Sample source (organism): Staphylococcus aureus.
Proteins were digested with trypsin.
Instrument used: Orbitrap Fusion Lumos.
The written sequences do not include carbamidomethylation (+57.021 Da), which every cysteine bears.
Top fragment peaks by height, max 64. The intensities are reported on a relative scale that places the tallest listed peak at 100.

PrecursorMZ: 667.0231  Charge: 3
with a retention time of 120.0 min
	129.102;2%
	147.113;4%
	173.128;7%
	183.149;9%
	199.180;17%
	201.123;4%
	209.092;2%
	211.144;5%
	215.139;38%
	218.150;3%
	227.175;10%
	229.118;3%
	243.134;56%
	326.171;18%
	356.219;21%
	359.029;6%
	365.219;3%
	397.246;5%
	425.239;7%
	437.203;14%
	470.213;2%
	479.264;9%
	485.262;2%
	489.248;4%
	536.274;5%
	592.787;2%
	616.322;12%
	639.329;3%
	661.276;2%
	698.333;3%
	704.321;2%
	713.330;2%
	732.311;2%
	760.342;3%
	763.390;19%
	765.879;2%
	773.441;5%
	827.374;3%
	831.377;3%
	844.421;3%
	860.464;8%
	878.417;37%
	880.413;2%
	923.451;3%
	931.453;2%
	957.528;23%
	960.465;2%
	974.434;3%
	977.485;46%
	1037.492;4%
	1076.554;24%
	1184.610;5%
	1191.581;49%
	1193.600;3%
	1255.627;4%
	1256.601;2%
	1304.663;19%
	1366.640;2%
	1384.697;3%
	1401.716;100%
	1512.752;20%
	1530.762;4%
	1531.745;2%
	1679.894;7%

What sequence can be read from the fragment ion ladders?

The precursor m/z of 667.0231 at charge 3+ translates to a neutral mass of 1998.047 Da.

y-ion ladder, read starting at the C-terminus, from H2O plus a proton (19.018):
y1 147.113: +128.095 = K
y2 218.150: +71.037 = A
y3 365.219: +147.069 = F
y4 479.264: +114.045 = N
y5 616.322: +137.058 = H
y6 763.390: +147.068 = F
y7 878.417: +115.027 = D
y8 977.485: +99.068 = V
y9 1076.554: +99.069 = V
y10 1191.581: +115.027 = D
y11 1304.663: +113.082 = L/I
y12 1401.716: +97.053 = P
y13 1530.762: +129.046 = E
Last y ion to whole peptide (MH+): 468.29 = unidentified residues

Series: b; read from: N-terminus; start: a proton (1.007):
b2 243.134: +242.127 = a gap (could be E + L/I, or K + N, in either order)
b3 356.219: +113.085 = L/I

Given the precursor mass, the b ion at 356.219 and the y ion at 1530.762 break bonds that are 113.08 apart: L/I

Together the steps give [gap 242.127]LLEPLDVVDFHNFAK, with each open stretch written as its mass. Read L as L or I.

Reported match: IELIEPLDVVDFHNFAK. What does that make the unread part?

242.127 = IE (calculated 242.127)
The whole peptide comes to 1998.046 Da, against 1998.047 measured.

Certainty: near certain, 99%
Explained peaks: {"1401.716": "y12", "243.134": "b2", "1191.581": "y10", "977.485": "y8", "215.139": "a2", "878.417": "y7", "1076.554": "y9", "356.219": "b3", "1512.752": "y13-H2O", "1304.663": "y11", "763.390": "y6", "326.171": "int(PLD)", "199.180": "int(LI-CO)", "616.322": "y5", "227.175": "int(LI)", "479.264": "y4", "183.149": "int(PL-CO)", "425.239": "int(PLDV)", "211.144": "int(PL)", "147.113": "y1", "201.123": "y2-NH3", "1530.762": "y13", "489.248": "y8++", "218.150": "y2", "1384.697": "y12-NH3", "365.219": "y3", "229.118": "int(LD)", "485.262": "int(ELIE)", "129.102": "y1-H2O", "470.213": "int(HNFA)", "765.879": "y13++", "960.465": "y8-NH3"}